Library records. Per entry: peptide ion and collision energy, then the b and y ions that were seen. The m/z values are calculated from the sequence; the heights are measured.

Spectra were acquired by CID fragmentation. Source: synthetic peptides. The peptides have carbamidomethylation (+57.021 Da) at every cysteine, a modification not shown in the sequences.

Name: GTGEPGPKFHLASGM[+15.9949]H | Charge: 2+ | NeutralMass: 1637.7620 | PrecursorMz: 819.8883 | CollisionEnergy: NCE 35
303.112;6 "y(2)" / 345.140;19 "b(4)" / 360.134;33 "y(3)"
436.219;13 "b(9)++" / 442.193;10 "b(5)" / 447.166;71 "y(4)"
458.211;2 "y(8)++" / 499.215;19 "b(6)" / 518.203;55 "y(5)"
522.258;3 "y(9)++" / 561.291;14 "b(11)++" / 570.785;65 "y(10)++"
596.809;18 "b(12)++" / 599.295;14 "y(11)++" / 631.287;69 "y(6)"
640.325;30 "b(13)++" / 647.822;999 "y(12)++" / 668.836;65 "b(14)++"
712.343;36 "y(13)++" / 724.362;62 "b(8)" / 740.854;53 "y(14)++"
742.354;188 "b(15)++" / 768.346;88 "y(7)" / 791.378;29 "y(15)++"
871.431;34 "b(9)" / 915.414;47 "y(8)" / 1008.490;62 "b(10)"
1043.509;9 "y(9)" / 1121.574;96 "b(11)" / 1140.562;59 "y(10)"
1192.611;115 "b(12)" / 1197.583;22 "y(11)" / 1279.643;45 "b(13)"
1294.636;82 "y(12)" / 1336.664;39 "b(14)" / 1423.679;4 "y(13)"
1483.700;49 "b(15)"

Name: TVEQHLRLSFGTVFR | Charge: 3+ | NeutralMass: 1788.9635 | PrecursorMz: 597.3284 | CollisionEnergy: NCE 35
175.119;19 "y(1)" / 201.123;61 "b(2)" / 211.132;13 "y(3)++"
290.166;9 "y(5)++" / 298.145;17 "b(5)++" / 322.187;28 "y(2)"
330.166;20 "b(3)" / 354.687;24 "b(6)++" / 407.216;40 "y(7)++"
421.256;33 "y(3)" / 432.738;79 "b(7)++" / 458.225;41 "b(4)"
489.280;85 "b(8)++" / 522.303;76 "y(4)" / 532.796;144 "b(9)++"
541.809;119 "y(9)++" / 579.325;703 "y(5)" / 598.351;1 "y(10)++"
606.330;24 "b(10)++" / 634.841;36 "b(11)++" / 666.880;210 "y(11)++"
685.365;29 "b(12)++" / 708.367;89 "b(6)" / 726.393;113 "y(6)"
730.910;185 "y(12)++" / 795.431;999 "y(13)++" / 808.433;65 "b(14)++"
813.425;56 "y(7)" / 864.469;21 "b(7)" / 926.509;34 "y(8)"
977.553;28 "b(8)" / 1064.585;24 "b(9)" / 1082.611;2 "y(9)"
1460.812;1 "y(12)"

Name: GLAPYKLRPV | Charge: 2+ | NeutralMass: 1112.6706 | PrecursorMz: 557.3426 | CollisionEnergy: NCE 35
171.113;32 "b(2)" / 215.139;45 "y(2)" / 242.150;27 "b(3)"
306.713;7 "y(5)++" / 339.203;11 "b(4)" / 371.240;50 "y(3)"
372.226;7 "b(7)++" / 388.245;29 "y(6)++" / 436.771;999 "y(7)++"
450.277;71 "b(8)++" / 472.290;443 "y(8)++" / 484.324;146 "y(4)"
498.803;10 "b(9)++" / 502.266;12 "b(5)" / 528.832;10 "y(9)++"
612.419;133 "y(5)" / 630.361;3 "b(6)" / 743.445;22 "b(7)"
775.482;65 "y(6)" / 872.535;247 "y(7)" / 899.546;53 "b(8)"
943.572;30 "y(8)" / 996.599;1 "b(9)"

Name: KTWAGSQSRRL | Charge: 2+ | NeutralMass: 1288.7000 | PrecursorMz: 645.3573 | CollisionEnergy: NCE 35
230.150;16 "b(2)" / 288.203;81 "y(2)" / 330.201;17 "y(5)++"
380.193;5 "b(7)++" / 416.229;42 "b(3)" / 437.746;27 "y(8)++"
444.304;35 "y(3)" / 487.266;51 "b(4)" / 501.759;15 "b(9)++"
530.786;186 "y(9)++" / 531.336;186 "y(4)" / 544.288;10 "b(5)"
579.810;999 "b(10)++" / 581.310;148 "y(10)++" / 631.320;60 "b(6)"
659.395;4 "y(5)" / 746.427;23 "y(6)" / 759.378;3 "b(7)"
803.448;52 "y(7)" / 846.410;21 "b(8)" / 874.485;15 "y(8)"
1002.512;91 "b(9)" / 1060.565;10 "y(9)" / 1161.612;9 "y(10)"

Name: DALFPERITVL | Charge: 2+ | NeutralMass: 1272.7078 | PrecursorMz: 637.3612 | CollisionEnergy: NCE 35
187.071;22 "b(2)" / 231.170;50 "y(2)" / 300.155;277 "b(3)"
301.205;32 "y(5)++" / 332.218;20 "y(3)" / 414.253;34 "y(7)++"
415.214;1 "b(7)++" / 445.302;10 "y(4)" / 447.224;321 "b(4)"
471.756;7 "b(8)++" / 487.787;160 "y(8)++" / 522.280;67 "b(9)++"
544.277;89 "b(5)" / 544.329;89 "y(9)++" / 571.814;591 "b(10)++"
601.403;20 "y(5)" / 673.319;8 "b(6)" / 730.446;11 "y(6)"
827.499;999 "y(7)" / 829.420;59 "b(7)" / 942.504;69 "b(8)"
974.567;221 "y(8)" / 1043.552;167 "b(9)" / 1087.651;6 "y(9)"
1142.620;30 "b(10)"

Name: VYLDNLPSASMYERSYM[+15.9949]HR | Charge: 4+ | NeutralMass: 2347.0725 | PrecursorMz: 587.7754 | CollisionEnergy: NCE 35
175.119;11 "y(1)" / 208.097;1 "y(4)+++" / 230.110;24 "y(3)++"
237.108;15 "y(5)+++" / 263.139;389 "b(2)" / 289.141;17 "y(6)+++"
312.178;18 "y(2)" / 332.156;24 "y(7)+++" / 355.158;16 "y(5)++"
376.223;75 "b(3)" / 386.510;37 "y(8)+++" / 430.190;57 "y(9)+++"
459.201;129 "y(10)+++" / 459.213;129 "y(3)" / 482.880;138 "y(11)+++"
491.250;82 "b(4)" / 497.730;64 "y(7)++" / 544.242;599 "y(13)+++"
579.261;916 "y(8)++" / 581.936;242 "y(14)+++" / 605.293;484 "b(5)"
619.951;78 "y(15)+++" / 622.277;27 "y(4)" / 644.782;172 "y(9)++"
658.293;337 "y(16)+++" / 688.298;358 "y(10)++" / 695.988;999 "y(17)+++"
709.309;54 "y(5)" / 718.377;323 "b(6)" / 725.328;153 "b(18)+++"
750.342;426 "y(18)+++" / 767.332;491 "y(12)++" / 820.393;17 "b(14)++"
863.909;31 "b(15)++" / 865.410;7 "y(6)" / 872.401;12 "y(14)++"
902.462;20 "b(8)" / 929.422;101 "y(15)++" / 945.441;12 "b(16)++"
973.499;27 "b(9)" / 986.936;39 "y(16)++" / 994.452;15 "y(7)"
1018.958;8 "b(17)++" / 1043.478;18 "y(17)++" / 1060.531;20 "b(10)"
1087.488;1 "b(18)++" / 1191.571;9 "b(11)"

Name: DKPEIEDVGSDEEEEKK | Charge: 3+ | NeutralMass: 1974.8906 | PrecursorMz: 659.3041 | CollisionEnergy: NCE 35
244.129;22 "b(2)" / 267.150;1 "y(4)++" / 275.208;20 "y(2)"
292.158;1 "b(5)++" / 331.671;2 "y(5)++" / 341.182;2 "b(3)"
396.193;16 "y(6)++" / 404.250;9 "y(3)" / 414.193;2 "b(7)++"
453.706;10 "y(7)++" / 463.727;1 "b(8)++" / 470.225;6 "b(4)"
492.238;1 "b(9)++" / 497.222;18 "y(8)++" / 525.733;36 "y(9)++"
533.293;14 "y(4)" / 535.754;2 "b(10)++" / 575.267;81 "y(10)++"
583.309;11 "b(5)" / 593.267;1 "b(11)++" / 632.781;15 "y(11)++"
662.336;4 "y(5)" / 697.302;20 "y(12)++" / 712.351;12 "b(6)"
722.310;4 "b(13)++" / 753.844;35 "y(13)++" / 786.831;5 "b(14)++"
791.378;24 "y(6)" / 818.365;33 "y(14)++" / 827.378;60 "b(7)"
851.352;20 "b(15)++" / 866.892;999 "y(15)++" / 906.405;19 "y(7)"
915.400;11 "b(16)++" / 926.447;15 "b(8)" / 930.939;1 "y(16)++"
983.468;7 "b(9)" / 993.437;17 "y(8)" / 1050.459;55 "y(9)"
1070.500;4 "b(10)" / 1149.527;19 "y(10)" / 1185.527;8 "b(11)"
1264.554;10 "y(11)" / 1314.570;2 "b(12)" / 1393.597;5 "y(12)"
1443.612;1 "b(13)" / 1506.681;2 "y(13)" / 1572.655;1 "b(14)"
1701.697;2 "b(15)"

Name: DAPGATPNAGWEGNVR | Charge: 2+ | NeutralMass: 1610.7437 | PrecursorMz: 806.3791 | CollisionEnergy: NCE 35
274.187;4 "y(2)" / 284.124;4 "b(3)" / 341.146;2 "b(4)"
388.230;3 "y(3)" / 412.183;33 "b(5)" / 445.252;30 "y(4)"
513.230;65 "b(6)" / 550.268;5 "y(10)++" / 574.294;29 "y(5)"
600.791;20 "y(11)++" / 610.283;3 "b(7)" / 636.310;5 "y(12)++"
713.347;999 "y(14)++" / 724.326;13 "b(8)" / 748.866;33 "y(15)++"
760.374;24 "y(6)" / 795.363;11 "b(9)" / 817.395;40 "y(7)"
852.385;9 "b(10)" / 888.432;15 "y(8)" / 1002.475;15 "y(9)"
1038.464;12 "b(11)" / 1099.528;332 "y(10)" / 1167.506;15 "b(12)"
1200.576;138 "y(11)" / 1224.528;2 "b(13)" / 1271.613;10 "y(12)"
1328.634;11 "y(13)" / 1338.571;3 "b(14)" / 1437.639;10 "b(15)"

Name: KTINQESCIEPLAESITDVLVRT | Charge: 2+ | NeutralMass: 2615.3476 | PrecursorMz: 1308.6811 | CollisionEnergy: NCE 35
375.235;7 "y(3)" / 457.277;6 "b(4)" / 488.319;55 "y(4)"
585.336;10 "b(5)" / 587.388;195 "y(5)" / 602.333;4 "y(11)++"
702.414;42 "y(6)" / 707.356;3 "b(12)++" / 707.401;3 "y(13)++"
714.378;50 "b(6)" / 801.410;21 "b(7)" / 803.462;112 "y(7)"
807.396;2 "b(14)++" / 828.464;6 "y(15)++" / 907.454;4 "b(16)++"
908.480;9 "y(16)++" / 916.546;48 "y(8)" / 961.441;41 "b(8)"
1003.578;256 "y(9)" / 1015.491;3 "b(18)++" / 1016.517;2 "y(18)++"
1074.525;140 "b(9)" / 1080.546;5 "y(19)++" / 1121.567;4 "b(20)++"
1132.621;171 "y(10)" / 1137.568;8 "y(20)++" / 1171.101;7 "b(21)++"
1194.110;10 "y(21)++" / 1203.567;593 "b(10)" / 1203.658;593 "y(11)"
1244.634;18 "y(22)++" / 1249.152;215 "b(22)++" / 1300.620;1 "b(11)"
1316.742;21 "y(12)" / 1413.704;999 "b(12)" / 1413.795;999 "y(13)"
1484.741;63 "b(13)" / 1542.837;347 "y(14)" / 1613.784;97 "b(14)"
1655.921;101 "y(15)" / 1700.816;21 "b(15)" / 1813.900;41 "b(16)"
1815.952;81 "y(16)" / 1902.984;178 "y(17)" / 1914.948;16 "b(17)"

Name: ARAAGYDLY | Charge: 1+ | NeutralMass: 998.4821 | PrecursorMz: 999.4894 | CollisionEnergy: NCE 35
295.165;1 "y(2)" / 299.183;3 "b(3)" / 370.220;4 "b(4)"
410.192;9 "y(3)" / 427.241;8 "b(5)" / 573.255;23 "y(4)"
590.305;20 "b(6)" / 630.277;1 "y(5)" / 701.314;3 "y(6)"
705.331;999 "b(7)" / 772.351;4 "y(7)" / 818.416;59 "b(8)"
928.452;17 "y(8)"

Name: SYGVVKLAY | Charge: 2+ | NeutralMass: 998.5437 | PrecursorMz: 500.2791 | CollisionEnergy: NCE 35
182.081;197 "y(1)" / 251.103;305 "b(2)" / 253.118;71 "y(2)"
297.186;2 "y(5)++" / 308.124;129 "b(3)" / 346.721;1 "y(6)++"
366.202;28 "y(3)" / 374.224;2 "b(7)++" / 375.231;10 "y(7)++"
407.193;366 "b(4)" / 409.742;39 "b(8)++" / 456.763;27 "y(8)++"
494.297;53 "y(4)" / 506.261;43 "b(5)" / 593.366;728 "y(5)"
634.356;20 "b(6)" / 692.434;61 "y(6)" / 747.440;119 "b(7)"
749.456;999 "y(7)" / 818.477;397 "b(8)" / 912.519;1 "y(8)"

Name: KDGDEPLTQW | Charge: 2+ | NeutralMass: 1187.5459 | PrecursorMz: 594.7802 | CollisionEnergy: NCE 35
205.097;223 "y(1)" / 244.129;7 "b(2)" / 273.114;1 "b(5)++"
301.151;2 "b(3)" / 321.640;3 "b(6)++" / 333.156;130 "y(2)"
378.182;4 "b(7)++" / 416.178;58 "b(4)" / 428.706;33 "b(8)++"
434.203;155 "y(3)" / 492.735;88 "b(9)++" / 545.220;475 "b(5)"
547.287;18 "y(4)" / 642.273;17 "b(6)" / 644.340;463 "y(5)"
755.357;426 "b(7)" / 773.383;44 "y(6)" / 856.405;440 "b(8)"
888.410;1 "y(7)" / 945.431;13 "y(8)" / 984.463;999 "b(9)"
1060.458;3 "y(9)"

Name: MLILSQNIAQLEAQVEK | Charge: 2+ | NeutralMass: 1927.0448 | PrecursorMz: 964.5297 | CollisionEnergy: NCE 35
276.155;15 "y(2)" / 358.216;103 "b(3)" / 375.224;118 "y(3)"
471.300;52 "b(4)" / 503.282;123 "y(4)" / 508.275;1 "y(9)++"
558.332;31 "b(5)" / 574.320;325 "y(5)" / 686.391;73 "b(6)"
703.362;379 "y(6)" / 729.383;20 "y(13)++" / 785.925;88 "y(14)++"
800.433;102 "b(7)" / 816.446;353 "y(7)" / 899.009;19 "y(16)++"
913.518;311 "b(8)" / 944.505;327 "y(8)" / 984.555;70 "b(9)"
1015.542;999 "y(9)" / 1112.613;161 "b(10)" / 1128.626;194 "y(10)"
1225.697;208 "b(11)" / 1242.669;350 "y(11)" / 1354.740;180 "b(12)"
1370.727;150 "y(12)" / 1425.777;89 "b(13)" / 1457.759;343 "y(13)"
1553.836;103 "b(14)" / 1570.844;89 "y(14)" / 1652.904;73 "b(15)"
1683.928;13 "y(15)" / 1781.947;38 "b(16)"

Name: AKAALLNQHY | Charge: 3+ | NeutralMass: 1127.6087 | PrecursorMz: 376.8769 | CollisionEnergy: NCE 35
136.092;11 "b(3)++" / 160.074;1 "y(2)++" / 182.081;27 "y(1)"
200.139;44 "b(2)" / 224.103;12 "y(3)++" / 228.152;111 "b(5)++"
281.124;315 "y(4)++" / 284.694;902 "b(6)++" / 319.140;60 "y(2)"
337.666;335 "y(5)++" / 341.716;234 "b(7)++" / 342.214;234 "b(4)"
394.208;48 "y(6)++" / 405.745;25 "b(8)++" / 447.199;169 "y(3)"
455.298;645 "b(5)" / 465.246;63 "y(8)++" / 474.275;29 "b(9)++"
529.293;20 "y(9)++" / 561.242;999 "y(4)" / 568.382;185 "b(6)"
674.326;59 "y(5)" / 682.425;9 "b(7)" / 787.410;2 "y(6)"
858.447;1 "y(7)"